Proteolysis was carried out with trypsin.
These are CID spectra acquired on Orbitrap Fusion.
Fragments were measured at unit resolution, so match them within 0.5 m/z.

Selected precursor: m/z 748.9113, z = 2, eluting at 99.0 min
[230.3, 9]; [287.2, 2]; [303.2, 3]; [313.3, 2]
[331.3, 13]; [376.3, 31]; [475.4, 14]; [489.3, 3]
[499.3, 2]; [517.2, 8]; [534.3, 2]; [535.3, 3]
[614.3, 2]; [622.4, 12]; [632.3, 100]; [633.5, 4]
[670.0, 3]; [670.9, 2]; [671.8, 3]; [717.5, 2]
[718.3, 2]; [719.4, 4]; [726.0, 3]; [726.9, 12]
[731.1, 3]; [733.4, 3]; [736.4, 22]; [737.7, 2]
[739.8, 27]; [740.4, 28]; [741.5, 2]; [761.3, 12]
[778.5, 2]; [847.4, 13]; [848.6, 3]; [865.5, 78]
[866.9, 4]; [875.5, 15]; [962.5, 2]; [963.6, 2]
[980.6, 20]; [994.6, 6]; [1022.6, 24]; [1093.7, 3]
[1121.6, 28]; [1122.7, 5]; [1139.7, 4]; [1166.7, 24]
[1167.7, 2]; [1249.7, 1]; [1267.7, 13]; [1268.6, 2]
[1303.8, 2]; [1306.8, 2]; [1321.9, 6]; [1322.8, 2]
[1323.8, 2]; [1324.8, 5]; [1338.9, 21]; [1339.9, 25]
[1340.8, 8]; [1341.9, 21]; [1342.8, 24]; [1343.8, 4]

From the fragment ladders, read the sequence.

Neutral precursor mass: 1495.808 Da, from m/z 748.9113 at charge 2+.

With water plus a proton (19.018) as the starting point, the y ladder from the C-terminus reads:
y1 376.3: +357.3 = K(+229.16)
y2 475.4: +99.1 = V
y3 622.4: +147.0 = F
y4 736.4: +114.0 = N
y5 865.5: +129.1 = E
y6 980.6: +115.1 = D
y7 1166.7: +186.1 = W
From the last y ion to the whole peptide (MH+): 330.1 = T with the terminal +229.16

b series, reading in from the N-terminus, initial value a proton (1.007):
b1 331.3: +330.3 = T with the terminal +229.16
b2 517.2: +185.9 = W
b3 632.3: +115.1 = D
b4 761.3: +129.0 = E
b5 875.5: +114.2 = N
b6 1022.6: +147.1 = F
b7 1121.6: +99.0 = V
Subtract the last b ion from the whole peptide (MH+, less water): 357.2 = K(+229.16)

Sequence matched: [+229.1629]-TWDENFVK[+229.1629] (theoretical mass 1495.808 Da).

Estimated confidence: firm
Matched peaks: 303.2 [a1] | 331.3 [b1] | 376.3 [y1] | 475.4 [y2] | 489.3 [a2] | 499.3 [b2-H2O] | 517.2 [b2] | 614.3 [b3-H2O] | 622.4 [y3] | 632.3 [b3] | 633.5 [b3 isotope] | 719.4 [y4-NH3] | 733.4 [a4] | 736.4 [y4] | 739.8 [precursor-H2O++] | 761.3 [b4] | 847.4 [y5-H2O or a5] | 865.5 [y5] | 875.5 [b5] | 962.5 [y6-H2O] | 963.6 [y6-NH3] | 980.6 [y6] | 994.6 [a6] | 1022.6 [b6] | 1121.6 [b7] | 1122.7 [b7 isotope] | 1166.7 [y7] | 1167.7 [y7 isotope]